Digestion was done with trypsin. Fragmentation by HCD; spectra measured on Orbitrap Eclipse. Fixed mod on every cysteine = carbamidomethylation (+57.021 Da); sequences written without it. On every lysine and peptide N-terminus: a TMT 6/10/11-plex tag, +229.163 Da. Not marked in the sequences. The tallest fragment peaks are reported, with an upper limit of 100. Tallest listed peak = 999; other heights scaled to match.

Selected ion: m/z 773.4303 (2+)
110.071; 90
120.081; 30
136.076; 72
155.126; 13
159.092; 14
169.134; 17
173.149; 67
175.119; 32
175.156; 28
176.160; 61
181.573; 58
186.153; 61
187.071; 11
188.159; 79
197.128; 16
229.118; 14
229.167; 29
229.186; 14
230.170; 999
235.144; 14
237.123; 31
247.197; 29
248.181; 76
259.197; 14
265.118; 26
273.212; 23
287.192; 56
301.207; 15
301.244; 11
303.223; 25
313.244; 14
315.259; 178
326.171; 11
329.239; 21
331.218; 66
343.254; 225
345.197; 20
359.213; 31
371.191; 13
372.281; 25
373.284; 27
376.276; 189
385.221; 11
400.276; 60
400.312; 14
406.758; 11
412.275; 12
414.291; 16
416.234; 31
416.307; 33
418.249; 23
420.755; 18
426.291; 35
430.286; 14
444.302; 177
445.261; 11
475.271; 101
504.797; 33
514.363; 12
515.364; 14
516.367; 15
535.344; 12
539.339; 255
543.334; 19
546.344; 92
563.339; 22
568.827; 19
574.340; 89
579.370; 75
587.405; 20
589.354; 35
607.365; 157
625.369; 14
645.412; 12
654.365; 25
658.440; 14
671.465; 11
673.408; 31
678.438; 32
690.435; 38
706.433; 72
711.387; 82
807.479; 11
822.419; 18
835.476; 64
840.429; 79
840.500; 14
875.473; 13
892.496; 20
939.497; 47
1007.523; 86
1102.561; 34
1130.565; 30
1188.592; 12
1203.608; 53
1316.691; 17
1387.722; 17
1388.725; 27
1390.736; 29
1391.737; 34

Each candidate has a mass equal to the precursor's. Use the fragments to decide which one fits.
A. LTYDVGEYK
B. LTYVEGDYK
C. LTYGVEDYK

B

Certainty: 0.99
Matched peaks:
136.076: immonium Y
230.170: whole tag
315.259: a1
343.254: b1
376.276: y1
416.307: a2
426.291: b2-H2O
444.302: b2
539.339: y2
579.370: a3
589.354: b3-H2O
607.365: b3
654.365: y3
678.438: a4
706.433: b4
711.387: y4
807.479: a5
822.419: y5-H2O
835.476: b5
840.429: y5
892.496: b6
939.497: y6
1007.523: b7
1102.561: y7
1203.608: y8